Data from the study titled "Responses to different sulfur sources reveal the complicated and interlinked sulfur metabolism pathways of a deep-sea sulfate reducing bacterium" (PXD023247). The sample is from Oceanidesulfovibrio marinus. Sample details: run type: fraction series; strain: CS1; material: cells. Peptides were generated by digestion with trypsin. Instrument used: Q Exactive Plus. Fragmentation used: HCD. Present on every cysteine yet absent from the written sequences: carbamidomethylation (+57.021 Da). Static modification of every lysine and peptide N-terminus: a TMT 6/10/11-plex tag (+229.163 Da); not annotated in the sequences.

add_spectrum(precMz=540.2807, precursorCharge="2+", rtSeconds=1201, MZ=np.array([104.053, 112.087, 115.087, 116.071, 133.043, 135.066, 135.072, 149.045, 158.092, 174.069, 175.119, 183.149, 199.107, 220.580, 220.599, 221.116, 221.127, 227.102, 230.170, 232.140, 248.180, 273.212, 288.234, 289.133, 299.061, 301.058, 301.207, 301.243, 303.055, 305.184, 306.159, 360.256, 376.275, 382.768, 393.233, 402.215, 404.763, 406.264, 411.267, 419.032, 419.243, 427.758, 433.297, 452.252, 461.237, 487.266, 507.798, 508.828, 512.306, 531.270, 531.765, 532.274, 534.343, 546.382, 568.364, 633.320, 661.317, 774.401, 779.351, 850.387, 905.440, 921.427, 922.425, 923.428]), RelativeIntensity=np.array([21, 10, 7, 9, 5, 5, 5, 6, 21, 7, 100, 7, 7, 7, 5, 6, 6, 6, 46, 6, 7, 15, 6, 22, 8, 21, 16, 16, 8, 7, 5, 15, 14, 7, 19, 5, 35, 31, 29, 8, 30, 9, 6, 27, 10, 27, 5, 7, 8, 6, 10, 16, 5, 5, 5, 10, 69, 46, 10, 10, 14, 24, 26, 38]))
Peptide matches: {"ACAELMR": "99%"}
Modifications: only the fixed ones
Molecular formula: C41[13C]4H79N12[15N]O13S2
Monoisotopic mass: 1078.5466 Da
Mass error: +0.2 ppm
Share of listed intensity explained: 48%
Cleavages seen: 6 of 6
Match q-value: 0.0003
Order not shown by the fragments: none
Identified fragments:
| m/z | ion |
|---|---|
| 175.119 | y1 +R |
| 306.159 | y2 +M |
| 419.243 | y3 +L |
| 779.351 | y6 +CAE |
| 301.207 | b1 +A |
| 461.237 | b2 +C |
| 532.274 | b3 +A |
| 661.317 | b4 +E |
| 774.401 | b5 +L |
| 905.440 | b6 +M |
| 158.092 | y1-NH3 |
| 289.133 | y2-NH3 |
| 402.215 | y3-NH3 |
| 273.212 | a1 |
| 633.320 | a4 |
| 531.270 | precursor-H2O^2 |
| 531.765 | precursor-NH3^2 |
| 104.053 | imm(M) |
| 112.087 | imm(R-NH3) |
| 133.043 | imm(C(cam)) |
| 230.170 | cleaved tag |